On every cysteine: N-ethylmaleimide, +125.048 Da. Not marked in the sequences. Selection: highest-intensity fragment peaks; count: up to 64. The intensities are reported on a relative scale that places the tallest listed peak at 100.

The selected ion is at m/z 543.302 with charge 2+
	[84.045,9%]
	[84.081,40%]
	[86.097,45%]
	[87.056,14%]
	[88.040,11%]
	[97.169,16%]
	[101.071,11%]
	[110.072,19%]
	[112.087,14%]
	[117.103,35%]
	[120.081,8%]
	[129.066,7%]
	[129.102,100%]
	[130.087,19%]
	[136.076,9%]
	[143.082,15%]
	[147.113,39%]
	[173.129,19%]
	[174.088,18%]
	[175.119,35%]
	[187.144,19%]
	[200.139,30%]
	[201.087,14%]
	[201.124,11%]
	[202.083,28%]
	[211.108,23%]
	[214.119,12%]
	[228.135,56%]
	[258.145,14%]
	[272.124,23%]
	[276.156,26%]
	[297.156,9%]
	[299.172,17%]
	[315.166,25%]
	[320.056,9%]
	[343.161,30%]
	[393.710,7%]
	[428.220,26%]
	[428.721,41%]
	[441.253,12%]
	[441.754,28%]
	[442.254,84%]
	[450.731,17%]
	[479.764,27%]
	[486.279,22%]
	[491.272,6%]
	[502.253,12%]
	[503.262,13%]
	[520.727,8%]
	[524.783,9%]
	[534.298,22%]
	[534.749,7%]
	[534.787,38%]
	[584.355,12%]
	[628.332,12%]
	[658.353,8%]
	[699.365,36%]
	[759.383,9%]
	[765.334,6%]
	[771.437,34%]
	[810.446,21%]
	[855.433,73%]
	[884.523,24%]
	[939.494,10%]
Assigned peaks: {"y1 +K": 147.113, "y2 +E": 276.156, "y4 +PE": 502.253, "y5 +R": 658.353, "y6 +L": 771.437, "y7 +L": 884.523, "y8++ +S": 486.279, "b2 +NS": 202.083, "b3 +L": 315.166, "b5 +LR": 584.355, "b7 +PE": 810.446, "b8 +E": 939.494, "y1-H2O": 129.102, "y1-NH3": 130.087, "y2-H2O": 258.145, "b3-H2O": 297.156, "a1": 87.056, "a2": 174.088, "p-H2O++": 534.298, "p-NH3++": 534.787, "imm. E-H2O": 84.045, "imm. K-NH3": 84.081, "imm. L/I": 86.097, "imm. R-NH3": 112.087}
Ranked matches:
1) NSLLRPEEK, probability 0.99
Intensity explained: 41%
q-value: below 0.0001
Organism: Drosophila melanogaster
Measured neutral mass: 1084.589 Da
Order not fixed by the main ion series: P6-E7

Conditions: Sample species: Drosophila melanogaster. Sample details: strain: S2R+; material: cells; genotype: control knockdown (lacZ dsRNA). The proteins had been digested by trypsin. How were the spectra acquired? On Q Exactive Plus, using HCD.